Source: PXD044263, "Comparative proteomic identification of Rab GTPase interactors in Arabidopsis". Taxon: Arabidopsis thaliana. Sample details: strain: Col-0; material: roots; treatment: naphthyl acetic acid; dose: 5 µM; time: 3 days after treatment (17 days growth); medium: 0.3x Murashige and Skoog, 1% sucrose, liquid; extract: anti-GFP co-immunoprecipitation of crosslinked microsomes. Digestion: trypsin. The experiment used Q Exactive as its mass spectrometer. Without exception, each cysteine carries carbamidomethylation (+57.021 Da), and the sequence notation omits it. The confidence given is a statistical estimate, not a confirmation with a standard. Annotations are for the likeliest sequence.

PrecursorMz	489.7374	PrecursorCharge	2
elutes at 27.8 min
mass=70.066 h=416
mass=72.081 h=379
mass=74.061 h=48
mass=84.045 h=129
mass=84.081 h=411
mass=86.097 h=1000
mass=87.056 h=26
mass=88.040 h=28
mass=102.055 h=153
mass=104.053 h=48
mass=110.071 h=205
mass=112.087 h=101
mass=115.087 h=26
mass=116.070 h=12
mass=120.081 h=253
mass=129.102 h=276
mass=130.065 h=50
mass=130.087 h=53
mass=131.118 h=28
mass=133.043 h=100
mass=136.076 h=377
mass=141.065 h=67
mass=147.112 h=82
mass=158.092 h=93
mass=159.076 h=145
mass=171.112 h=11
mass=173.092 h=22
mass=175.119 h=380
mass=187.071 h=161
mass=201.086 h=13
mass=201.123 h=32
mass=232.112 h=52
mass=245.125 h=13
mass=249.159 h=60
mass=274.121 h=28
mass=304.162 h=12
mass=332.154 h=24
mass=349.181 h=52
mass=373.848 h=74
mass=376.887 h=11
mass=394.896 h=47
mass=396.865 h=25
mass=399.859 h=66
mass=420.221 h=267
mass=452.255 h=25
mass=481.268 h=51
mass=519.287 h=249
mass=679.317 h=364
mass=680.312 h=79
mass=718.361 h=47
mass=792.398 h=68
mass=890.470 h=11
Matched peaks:
86.097 → imm(L/I)
175.119 → y1
72.081 → imm(V)
679.317 → y6
420.221 → y4
519.287 → y5
187.071 → b2
102.055 → imm(E)
159.076 → a2
84.045 → imm(E-H2O)
112.087 → imm(R-NH3)
133.043 → imm(C(cam))
158.092 → y1-NH3
792.398 → y7
349.181 → y3
274.121 → internal IC
332.154 → y3-NH3
245.125 → y2-NH3
171.112 → internal VA
Top hit: GEICVASSR (high)
Modified residues: only the fixed ones
Calculated mass: 977.4600 Da
Error: +0.2 ppm
Intensity explained: 55%
Measured neutral mass: 977.460 Da
Residues whose order the peaks leave open: G1-E2